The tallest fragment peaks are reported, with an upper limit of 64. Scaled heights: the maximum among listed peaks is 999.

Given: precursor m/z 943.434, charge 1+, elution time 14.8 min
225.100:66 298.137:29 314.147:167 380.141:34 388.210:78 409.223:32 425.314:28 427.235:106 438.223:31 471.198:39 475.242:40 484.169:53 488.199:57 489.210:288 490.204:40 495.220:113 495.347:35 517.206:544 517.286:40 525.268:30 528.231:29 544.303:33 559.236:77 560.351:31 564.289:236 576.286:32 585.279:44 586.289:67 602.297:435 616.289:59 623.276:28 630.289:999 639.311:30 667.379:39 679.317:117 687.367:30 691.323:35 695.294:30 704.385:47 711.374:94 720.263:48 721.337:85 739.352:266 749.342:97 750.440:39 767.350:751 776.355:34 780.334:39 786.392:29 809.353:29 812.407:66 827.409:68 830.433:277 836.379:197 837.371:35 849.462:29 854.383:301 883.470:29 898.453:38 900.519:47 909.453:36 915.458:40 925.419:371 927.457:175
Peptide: YTDHLHSA
Estimated confidence: 0.99
Modifications: none | Formula: C41H58N12O14
Peak assignments:
- 314.147: y3
- 427.235: y4
- 564.289: y5
- 679.317: y6
- 517.206: b4
- 630.289: b5
- 767.350: b6
- 854.383: b7
- 409.223: y4-H2O
- 749.342: b6-H2O
- 836.379: b7-H2O
- 489.210: a4
- 602.297: a5
- 739.352: a6
- 925.419: p-H2O
- 225.100: internal HS
- 388.210: internal HLH
- 475.242: internal HLHS
- 837.371: b7-H2O M+1

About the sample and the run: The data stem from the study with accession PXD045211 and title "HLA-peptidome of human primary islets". Taxonomy: Homo sapiens. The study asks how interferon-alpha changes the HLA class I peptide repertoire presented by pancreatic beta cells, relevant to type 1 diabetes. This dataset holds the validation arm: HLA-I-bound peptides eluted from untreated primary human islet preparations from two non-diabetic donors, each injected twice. Conditions of this sample: material: pancreatic islets; clinical group: non-diabetic donor; treatment: none (untreated); extract: HLA class I-bound peptides (W6/32 immunoprecipitation). The experiment did not involve protease digestion of the sample. MS instrument: timsTOF SCP.